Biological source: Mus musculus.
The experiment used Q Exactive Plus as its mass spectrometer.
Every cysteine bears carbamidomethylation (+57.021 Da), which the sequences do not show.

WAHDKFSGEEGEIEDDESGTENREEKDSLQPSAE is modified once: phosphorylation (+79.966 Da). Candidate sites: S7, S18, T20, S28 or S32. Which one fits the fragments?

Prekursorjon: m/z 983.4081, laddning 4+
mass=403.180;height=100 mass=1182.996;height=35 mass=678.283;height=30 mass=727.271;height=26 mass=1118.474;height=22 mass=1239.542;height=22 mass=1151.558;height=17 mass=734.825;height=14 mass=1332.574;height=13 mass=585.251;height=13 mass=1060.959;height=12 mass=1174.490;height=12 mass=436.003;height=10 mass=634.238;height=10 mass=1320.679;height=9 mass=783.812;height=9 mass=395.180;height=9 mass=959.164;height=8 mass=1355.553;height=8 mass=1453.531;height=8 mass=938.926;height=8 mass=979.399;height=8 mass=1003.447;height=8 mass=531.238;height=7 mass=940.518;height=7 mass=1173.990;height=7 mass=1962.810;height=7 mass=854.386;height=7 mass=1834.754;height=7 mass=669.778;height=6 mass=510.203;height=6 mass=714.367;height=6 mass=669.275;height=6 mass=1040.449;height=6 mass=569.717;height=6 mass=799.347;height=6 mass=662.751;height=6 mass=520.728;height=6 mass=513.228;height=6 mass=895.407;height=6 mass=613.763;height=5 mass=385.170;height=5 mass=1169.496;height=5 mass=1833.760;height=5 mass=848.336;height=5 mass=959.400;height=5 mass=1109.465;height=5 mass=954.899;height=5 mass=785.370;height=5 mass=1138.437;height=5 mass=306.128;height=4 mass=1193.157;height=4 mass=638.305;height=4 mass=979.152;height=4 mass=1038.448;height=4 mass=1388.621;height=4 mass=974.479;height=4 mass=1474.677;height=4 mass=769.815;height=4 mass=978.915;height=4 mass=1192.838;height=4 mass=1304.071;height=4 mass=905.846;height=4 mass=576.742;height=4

The answer is S7, corresponding to WAHDKFS[+79.9663]GEEGEIEDDESGTENREEKDSLQPSAE. Modification at S7 explains b(12)++ at 727.271, y(20)++ at 1118.474 and y(21)++ at 1182.996; modification at S18 does not. b(12)++ at 727.271, y(20)++ at 1118.474 and y(21)++ at 1182.996 can be matched with the modification on S7, but not with it on T20. Looking at b(12)++ at 727.271, y(20)++ at 1118.474 and y(21)++ at 1182.996, the match is with S7, not with S28.

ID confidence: very high
Ion assignments:
403.180  y(4)
1182.996  y(21)++
678.283  b(12)-H3PO4++
727.271  b(12)++
1118.474  y(20)++
1239.542  y(22)++
734.825  b(13)-H3PO4++
1332.574  y(24)++
585.251  b(10)-H3PO4++
1060.959  y(19)++
1174.490  y(21)-NH3++
634.238  b(10)++
783.812  b(13)++
395.180  b(3)
1355.553  b(12)-H3PO4
1453.531  b(12)
938.926  y(17)++
979.399  parent-NH3++++ iso1
1003.447  y(18)++
531.238  y(5)
1173.990  y(21)-H2O++
854.386  b(7)-H3PO4
510.203  b(4)
1040.449  b(9)-H3PO4
569.717  b(9)++
799.347  b(14)-H3PO4++
662.751  b(11)++
520.728  b(9)-H3PO4++
513.228  y(5)-H2O
895.407  y(16)++
613.763  b(11)-H3PO4++
385.170  y(4)-H2O
1169.496  b(10)-H3PO4
848.336  b(14)++
1109.465  y(20)-H2O++
785.370  b(6)
1138.437  b(9)
306.128  y(3)
638.305  b(5)
979.152  parent-NH3++++
974.479  y(9)
1304.071  y(23)++
905.846  b(15)++